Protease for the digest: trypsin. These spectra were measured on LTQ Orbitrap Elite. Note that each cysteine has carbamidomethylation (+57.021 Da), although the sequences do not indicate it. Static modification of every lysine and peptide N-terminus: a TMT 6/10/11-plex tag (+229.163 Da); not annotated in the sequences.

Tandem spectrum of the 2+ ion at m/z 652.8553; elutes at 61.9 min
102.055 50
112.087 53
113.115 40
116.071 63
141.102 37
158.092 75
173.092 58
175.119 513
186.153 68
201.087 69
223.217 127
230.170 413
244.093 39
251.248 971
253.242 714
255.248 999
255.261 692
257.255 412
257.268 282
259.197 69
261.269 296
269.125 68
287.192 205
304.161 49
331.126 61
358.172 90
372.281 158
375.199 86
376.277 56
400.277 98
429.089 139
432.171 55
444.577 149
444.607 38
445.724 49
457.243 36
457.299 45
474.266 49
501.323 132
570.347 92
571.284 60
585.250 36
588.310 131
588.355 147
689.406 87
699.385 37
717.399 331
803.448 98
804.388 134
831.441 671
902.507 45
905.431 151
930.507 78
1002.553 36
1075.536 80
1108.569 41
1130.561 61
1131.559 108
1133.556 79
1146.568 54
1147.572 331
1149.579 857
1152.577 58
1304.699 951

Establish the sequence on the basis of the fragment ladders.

The neutral mass is 1303.696 Da for the 2+ precursor at m/z 652.8553.

The y-ion series, read from the C-terminus, with a start of 19.018 (water plus a proton):
y1 175.119: +156.101 = R
y2 304.161: +129.042 = E
y3 375.199: +71.038 = A
y4 474.266: +99.067 = V
y5 588.310: +114.044 = N
y7 804.388: +216.078 = a gap that may be D + T, or E + S (this step gives no order)
y8 905.431: +101.043 = T
The whole peptide (MH+) lies 399.27 above the last y ion, matching a gap that may be A + V, or G + L/I, after taking off the terminal +229.16 (this step gives no order)

In the b series, reading runs from the N-terminus and begins at a proton (1.007):
b1 287.192: +286.185 = G with the terminal +229.16
b2 400.277: +113.085 = L/I
b3 501.323: +101.046 = T
b4 588.355: +87.032 = S
b5 717.399: +129.044 = E
b6 831.441: +114.042 = N
b7 930.507: +99.066 = V
MH+ - H2O - last b ion: 356.19 = an unresolved gap

Assigned peptide GITSENVAER, theoretical mass 1303.693 Da. The ladders do not distinguish L from I.

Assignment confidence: 99%
Annotation: 175.119 (y1), 304.161 (y2), 375.199 (y3), 474.266 (y4), 588.310 (y5), 804.388 (y7), 905.431 (y8), 287.192 (b1), 400.277 (b2), 501.323 (b3), 588.355 (b4), 717.399 (b5), 831.441 (b6), 930.507 (b7), 158.092 (y1-NH3), 358.172 (y3-NH3), 457.243 (y4-NH3), 571.284 (y5-NH3), 570.347 (b4-H2O), 699.385 (b5-H2O), 259.197 (a1), 372.281 (a2), 689.406 (a5), 803.448 (a6), 1304.699 (precursor), 331.126 (internal SEN), 432.171 (internal TSEN), 102.055 (imm. E), 112.087 (imm. R-NH3), 230.170 (intact tag)